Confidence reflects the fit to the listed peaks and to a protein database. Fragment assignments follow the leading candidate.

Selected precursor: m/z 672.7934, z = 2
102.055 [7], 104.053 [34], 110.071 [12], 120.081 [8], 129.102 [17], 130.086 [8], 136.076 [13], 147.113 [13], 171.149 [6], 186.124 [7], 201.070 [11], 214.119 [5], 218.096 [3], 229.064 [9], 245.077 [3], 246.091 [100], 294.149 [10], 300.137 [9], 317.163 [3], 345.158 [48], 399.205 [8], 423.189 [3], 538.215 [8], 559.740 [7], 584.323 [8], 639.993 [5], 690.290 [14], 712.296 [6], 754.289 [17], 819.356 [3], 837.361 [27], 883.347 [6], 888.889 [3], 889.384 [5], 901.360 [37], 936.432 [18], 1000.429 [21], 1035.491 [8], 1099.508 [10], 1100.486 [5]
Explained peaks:
147.113  y(1) +K
294.149  y(2) +M(+15.99)
423.189  y(3) +E
538.215  y(4) +D
754.289  y(6) +SE
901.360  y(7) +F
1000.429  y(8) +V
1099.508  y(9) +V
246.091  b(2) +MN
345.158  b(3) +V
129.102  y(1)-H2O
130.086  y(1)-NH3
690.290  y(6)-CH4SO
837.361  y(7)-CH4SO
883.347  y(7)-H2O
936.432  y(8)-CH4SO
229.064  b(2)-NH3
218.096  a(2)
317.163  a(3)
186.124  internal NV-CO
214.119  internal NV
245.077  internal ED
102.055  immonium E
104.053  immonium M
120.081  immonium F
Sequence: MNVVFSEDEM(+15.99)K
Confidence: 99%
Mods: oxidation on M10; Molecular formula: C56H89N13O21S2; Error: -1.1 ppm; Matched intensity: 80%; Bond coverage: 8 of 10; Protein: Carbamoyl-phosphate synthase [ammonia], mitochondrial (CPS1, P31327); Measured neutral mass: 1343.572 Da; Order taken from the database: M1-N2, S6-E7

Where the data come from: Source species: Homo sapiens. Conditions of this sample: method: Q Exactive, LC-MS/MS. Fragmentation method: HCD.